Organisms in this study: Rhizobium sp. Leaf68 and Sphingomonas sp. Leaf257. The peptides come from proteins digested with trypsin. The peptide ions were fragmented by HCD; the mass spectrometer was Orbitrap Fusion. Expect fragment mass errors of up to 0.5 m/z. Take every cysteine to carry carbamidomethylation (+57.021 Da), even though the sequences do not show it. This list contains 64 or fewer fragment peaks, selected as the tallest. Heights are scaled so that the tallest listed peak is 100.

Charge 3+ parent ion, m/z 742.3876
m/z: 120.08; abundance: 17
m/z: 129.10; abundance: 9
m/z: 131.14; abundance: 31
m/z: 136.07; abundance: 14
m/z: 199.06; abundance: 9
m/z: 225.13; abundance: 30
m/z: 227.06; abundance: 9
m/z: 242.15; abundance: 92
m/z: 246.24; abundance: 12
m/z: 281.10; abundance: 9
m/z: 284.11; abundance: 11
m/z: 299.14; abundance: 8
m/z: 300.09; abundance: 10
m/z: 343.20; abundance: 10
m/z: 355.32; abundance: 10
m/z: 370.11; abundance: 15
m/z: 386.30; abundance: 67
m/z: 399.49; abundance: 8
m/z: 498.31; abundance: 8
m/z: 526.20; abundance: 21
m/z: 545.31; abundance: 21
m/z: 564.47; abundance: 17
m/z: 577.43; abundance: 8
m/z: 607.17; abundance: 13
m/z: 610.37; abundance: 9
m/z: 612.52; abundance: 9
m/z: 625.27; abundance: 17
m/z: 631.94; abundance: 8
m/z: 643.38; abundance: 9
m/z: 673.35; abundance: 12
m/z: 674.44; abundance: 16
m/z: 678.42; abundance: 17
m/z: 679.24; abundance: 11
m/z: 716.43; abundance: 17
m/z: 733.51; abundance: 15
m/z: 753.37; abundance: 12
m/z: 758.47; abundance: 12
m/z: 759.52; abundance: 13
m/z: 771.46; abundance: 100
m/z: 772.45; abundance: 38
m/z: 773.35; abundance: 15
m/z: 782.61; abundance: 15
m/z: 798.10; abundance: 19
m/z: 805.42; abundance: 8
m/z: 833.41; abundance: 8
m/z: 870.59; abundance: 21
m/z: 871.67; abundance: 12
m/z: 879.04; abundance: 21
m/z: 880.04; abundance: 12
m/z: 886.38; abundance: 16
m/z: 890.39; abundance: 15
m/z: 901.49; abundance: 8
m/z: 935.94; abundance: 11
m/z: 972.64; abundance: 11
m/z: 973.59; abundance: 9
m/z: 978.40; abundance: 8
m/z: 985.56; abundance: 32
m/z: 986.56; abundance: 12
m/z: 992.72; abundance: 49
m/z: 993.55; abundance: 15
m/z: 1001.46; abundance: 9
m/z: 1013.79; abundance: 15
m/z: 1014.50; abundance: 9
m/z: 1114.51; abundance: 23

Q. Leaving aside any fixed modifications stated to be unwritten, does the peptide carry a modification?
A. No reportable modification.

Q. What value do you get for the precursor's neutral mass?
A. Evaluating 3 × (m/z − 1.00728) gives 2224.141 Da.

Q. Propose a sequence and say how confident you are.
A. LQLGYSHDVNIDVPEGLEVK
Certainty: 0.99

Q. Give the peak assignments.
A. y1-18 at 129.10, immonium Y at 136.07, b2-17 at 225.13, b2 at 242.15, y2 at 246.24, b3 at 355.32, y7^2+ at 386.30, y5 at 545.31, b10^2+ at 564.47, y11^2+ at 607.17, y6 at 674.44, b12^2+ at 678.42, y7 at 771.46, y7 iso1 at 772.45, y14^2+ at 782.61, y8 at 870.59, y8 iso1 at 871.67, y17^2+ at 935.94, y9 at 985.56, y9 iso1 at 986.56, y18^2+ at 992.72

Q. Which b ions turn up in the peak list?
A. b2, b3, b10 and b12.

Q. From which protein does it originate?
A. Large ribosomal subunit protein uL6 (rplF, A0A147ITQ4, Sphingomonas sanguinis), residues 105 to 124.

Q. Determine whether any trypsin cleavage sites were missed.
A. No missed sites.